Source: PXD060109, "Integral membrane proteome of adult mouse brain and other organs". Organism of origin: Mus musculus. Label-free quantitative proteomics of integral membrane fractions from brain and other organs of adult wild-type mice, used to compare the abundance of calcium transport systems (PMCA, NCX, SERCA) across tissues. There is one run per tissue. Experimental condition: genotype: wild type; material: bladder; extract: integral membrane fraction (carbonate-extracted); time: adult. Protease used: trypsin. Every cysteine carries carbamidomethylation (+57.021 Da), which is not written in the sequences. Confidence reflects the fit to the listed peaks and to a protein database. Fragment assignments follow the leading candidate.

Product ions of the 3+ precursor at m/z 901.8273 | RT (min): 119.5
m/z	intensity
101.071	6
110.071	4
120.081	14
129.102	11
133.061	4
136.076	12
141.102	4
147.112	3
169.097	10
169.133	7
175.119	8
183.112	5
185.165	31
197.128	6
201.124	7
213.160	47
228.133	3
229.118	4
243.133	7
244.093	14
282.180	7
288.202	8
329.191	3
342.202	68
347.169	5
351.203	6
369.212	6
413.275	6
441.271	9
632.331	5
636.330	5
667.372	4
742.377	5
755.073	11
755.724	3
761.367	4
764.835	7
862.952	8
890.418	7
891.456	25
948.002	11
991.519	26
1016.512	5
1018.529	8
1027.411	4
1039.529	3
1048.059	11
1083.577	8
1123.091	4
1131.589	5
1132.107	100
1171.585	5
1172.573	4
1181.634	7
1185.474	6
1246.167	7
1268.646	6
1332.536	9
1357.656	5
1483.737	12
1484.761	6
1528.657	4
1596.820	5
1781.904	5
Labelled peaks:
  110.071 imm H
  141.102 int(PA-CO)
  169.097 int(PA)
  169.133 int(VP-CO)
  175.119 y1
  183.112 int(LS-H2O)
  185.165 a2
  197.128 int(VP)
  201.124 int(LS)
  213.160 b2
  228.133 int(LGG)
  229.118 int(EV)
  243.133 int(LE)
  282.180 int(PAL)
  288.202 y2
  342.202 b3
  369.212 int(PALS)
  413.275 a4
  441.271 b4
  632.331 y6
  742.377 y14++
  761.367 y7
  862.952 y17++
  890.418 y8
  891.456 y18++
  948.002 y19++
  991.519 y20++
  1018.529 y9
  1039.529 y21-NH3++
  1048.059 y21++
  1083.577 y22++
  1123.091 y23-H2O++
  1131.589 y10
  1132.107 y23++
  1181.634 y24++
  1246.167 y25++
  1268.646 y11
  1483.737 y14
  1596.820 y15
  1781.904 y18
Suggested sequence: VLEVPALSLGGAIGSAHLKEEASGELR
Estimated probability: 0.99
Lower-ranked matches: n/a
Molecular formula: C118H199N33O39
Monoisotopic mass: 2702.4603 Da
Explained intensity: 77%
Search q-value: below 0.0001
Source protein: Synemin (Synm, Q70IV5)
Taxon: Mus musculus
Neutral mass: 2702.460 Da
Stretches of unproven order: V1-L2, G11-A12, G14-A16, A22-E25